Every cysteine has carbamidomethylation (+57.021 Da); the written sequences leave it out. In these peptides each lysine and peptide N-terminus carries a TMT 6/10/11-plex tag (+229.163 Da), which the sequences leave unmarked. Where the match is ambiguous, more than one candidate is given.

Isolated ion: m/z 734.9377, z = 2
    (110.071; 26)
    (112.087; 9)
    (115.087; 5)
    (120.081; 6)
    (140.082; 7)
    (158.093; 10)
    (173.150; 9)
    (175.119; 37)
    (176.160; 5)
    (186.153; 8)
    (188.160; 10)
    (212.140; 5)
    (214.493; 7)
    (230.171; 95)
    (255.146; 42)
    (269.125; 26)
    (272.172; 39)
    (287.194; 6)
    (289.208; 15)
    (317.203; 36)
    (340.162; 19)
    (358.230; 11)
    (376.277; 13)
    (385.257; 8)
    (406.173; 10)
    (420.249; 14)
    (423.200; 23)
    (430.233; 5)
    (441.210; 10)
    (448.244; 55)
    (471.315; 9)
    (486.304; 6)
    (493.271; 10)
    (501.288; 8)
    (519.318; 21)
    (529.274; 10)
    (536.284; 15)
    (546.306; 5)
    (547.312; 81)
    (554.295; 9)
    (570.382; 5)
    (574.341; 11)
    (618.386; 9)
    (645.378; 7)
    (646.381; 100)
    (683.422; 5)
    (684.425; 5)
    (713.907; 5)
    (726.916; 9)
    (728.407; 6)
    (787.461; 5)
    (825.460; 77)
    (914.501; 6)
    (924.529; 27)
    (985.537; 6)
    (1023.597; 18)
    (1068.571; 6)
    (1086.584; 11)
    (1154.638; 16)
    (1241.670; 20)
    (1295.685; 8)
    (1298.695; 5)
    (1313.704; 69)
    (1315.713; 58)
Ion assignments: imm R-NH3 112.087, y1-NH3 158.093, y1 175.119, tag ion 230.171, b1 287.194, b2 358.230, b3 471.315, b4 570.382, y6 683.422
Peptide candidates: {"GAIVSEPAIQVR": "90%"}
Mods: only the fixed ones
Molecular formula: C62[13C]4H114N17[15N]O19
Calculated mass: 1467.8612 Da
Precursor mass error: -0.3 ppm
Backbone bonds with an ion: 6 of 11
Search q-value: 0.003
Species: Homo sapiens
Residues whose order the peaks leave open: S5-E6, P7-V11

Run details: The sample derives from Homo sapiens. The sample: strain: iPSC line with NKX2-1 GFP and SFTPC tdTomato reporters; material: iPSC-derived alveolar epithelial type 2 cells; genotype: doxycycline-inducible KRAS G12D in AAVS1; extract: whole proteome; tmt mix: doxycycline vs vehicle. Enzyme: trypsin. Spectra were acquired on Q Exactive HF-X. The peak lists were processed by MaxQuant, which moves fragments of known charge to their 1+ m/z.